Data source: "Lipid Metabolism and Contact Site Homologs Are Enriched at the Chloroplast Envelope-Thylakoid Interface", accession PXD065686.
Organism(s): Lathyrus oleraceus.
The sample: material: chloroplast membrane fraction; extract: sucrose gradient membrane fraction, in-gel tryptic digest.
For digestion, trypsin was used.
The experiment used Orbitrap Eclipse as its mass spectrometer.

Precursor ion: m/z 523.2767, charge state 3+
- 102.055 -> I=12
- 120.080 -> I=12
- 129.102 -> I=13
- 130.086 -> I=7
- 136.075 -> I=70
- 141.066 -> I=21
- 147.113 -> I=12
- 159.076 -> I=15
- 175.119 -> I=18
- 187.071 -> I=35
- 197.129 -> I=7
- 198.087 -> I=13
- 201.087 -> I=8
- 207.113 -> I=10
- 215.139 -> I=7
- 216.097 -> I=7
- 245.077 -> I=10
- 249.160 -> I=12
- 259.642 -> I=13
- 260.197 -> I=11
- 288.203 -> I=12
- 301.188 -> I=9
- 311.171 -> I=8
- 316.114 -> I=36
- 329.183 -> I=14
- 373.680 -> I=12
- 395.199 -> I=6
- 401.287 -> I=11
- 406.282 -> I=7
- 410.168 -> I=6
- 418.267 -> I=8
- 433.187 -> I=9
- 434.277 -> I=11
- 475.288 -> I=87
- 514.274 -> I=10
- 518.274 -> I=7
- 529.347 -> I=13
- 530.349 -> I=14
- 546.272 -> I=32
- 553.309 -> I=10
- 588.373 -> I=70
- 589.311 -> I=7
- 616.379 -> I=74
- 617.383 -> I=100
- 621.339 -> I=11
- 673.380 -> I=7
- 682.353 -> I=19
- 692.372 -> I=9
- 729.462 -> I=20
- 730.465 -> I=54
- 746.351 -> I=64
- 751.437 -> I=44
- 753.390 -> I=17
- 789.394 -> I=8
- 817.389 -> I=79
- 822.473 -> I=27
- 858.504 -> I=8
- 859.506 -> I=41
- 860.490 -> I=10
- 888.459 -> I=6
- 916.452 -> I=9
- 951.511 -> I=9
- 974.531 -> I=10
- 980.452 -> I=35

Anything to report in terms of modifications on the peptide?
Yes. Present: oxidation on M1.

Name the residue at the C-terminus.
K, lysine.

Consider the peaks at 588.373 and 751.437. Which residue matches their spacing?
The two peaks differ by 163.064; this matches tyrosine (Y), residue mass 163.063.

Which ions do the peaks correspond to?
147.113 → y_1
260.197 → y_2
418.267 → y_4
475.288 → y_5
588.373 → y_6
751.437 → y_7
822.473 → y_8
951.511 → y_9
433.187 → b_3
546.272 → b_4
746.351 → b_6
373.680 → b_6++
817.389 → b_7
980.452 → b_8
129.102 → y_1-H2O
130.086 → y_1-NH3
553.309 → b_5-CH4SO
682.353 → b_6-CH4SO
753.390 → b_7-CH4SO
916.452 → b_8-CH4SO
518.274 → a_4
789.394 → a_7
141.066 → int(SA-H2O)
159.076 → int(SA)
198.087 → int(GSA-H2O)
201.087 → int(AE)
216.097 → int(GSA)
329.183 → int(LGSA)
102.055 → imm(E)
136.075 → imm(Y)

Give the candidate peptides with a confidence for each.
M[+15.9949]REIAEAYLGSAIK
Reliability: 0.99
Also possible: none
Looks chimeric with: ADEISQIIR, 2+, precursor 522.79. Ions: y_1 175.119, b_2 187.071, y_2 288.203, b_3 316.114, y_3 401.287, y_4 529.347, y_5 616.379, y_6 729.462, y_7 858.504